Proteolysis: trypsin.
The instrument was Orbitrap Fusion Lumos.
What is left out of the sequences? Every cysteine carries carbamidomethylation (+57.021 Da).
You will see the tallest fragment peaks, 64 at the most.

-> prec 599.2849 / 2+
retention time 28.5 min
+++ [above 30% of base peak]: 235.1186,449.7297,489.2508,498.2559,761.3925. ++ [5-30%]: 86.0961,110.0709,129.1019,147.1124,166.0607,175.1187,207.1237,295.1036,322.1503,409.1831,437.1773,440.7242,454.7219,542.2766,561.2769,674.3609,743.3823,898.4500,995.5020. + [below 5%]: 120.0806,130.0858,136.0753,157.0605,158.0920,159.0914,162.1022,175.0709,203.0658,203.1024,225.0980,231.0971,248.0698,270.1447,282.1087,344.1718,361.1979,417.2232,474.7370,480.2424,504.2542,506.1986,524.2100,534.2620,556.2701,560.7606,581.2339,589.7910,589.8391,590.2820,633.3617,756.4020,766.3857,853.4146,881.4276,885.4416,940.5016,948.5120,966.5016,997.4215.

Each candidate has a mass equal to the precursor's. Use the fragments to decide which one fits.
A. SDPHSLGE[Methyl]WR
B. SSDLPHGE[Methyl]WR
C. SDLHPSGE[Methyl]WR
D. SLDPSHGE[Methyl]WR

A
Number of matched b and y ions: 13 for A, 5 for B, 7 for C and 4 for D.

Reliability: good, 90%
Peak assignments: [(86.0961, "imm L/I"), (110.0709, "imm H"), (158.0920, "y1-NH3"), (159.0914, "imm W"), (175.0709, "a2"), (175.1187, "y1"), (203.0658, "b2"), (207.1237, "internal-PH-CO"), (225.0980, "internal-HS"), (235.1186, "internal-PH"), (282.1087, "b3-H2O"), (322.1503, "internal-PHS"), (344.1718, "y2-NH3"), (361.1979, "y2"), (409.1831, "a4"), (437.1773, "b4"), (440.7242, "y7-H2O(2+)"), (449.7297, "y7(2+)"), (489.2508, "y8-H2O(2+)"), (498.2559, "y8(2+)"), (504.2542, "y3"), (506.1986, "b5-H2O"), (524.2100, "b5"), (561.2769, "y4"), (590.2820, "precursor-H2O(2+)"), (674.3609, "y5"), (743.3823, "y6-H2O"), (761.3925, "y6"), (881.4276, "y7-NH3"), (898.4500, "y7"), (995.5020, "y8")]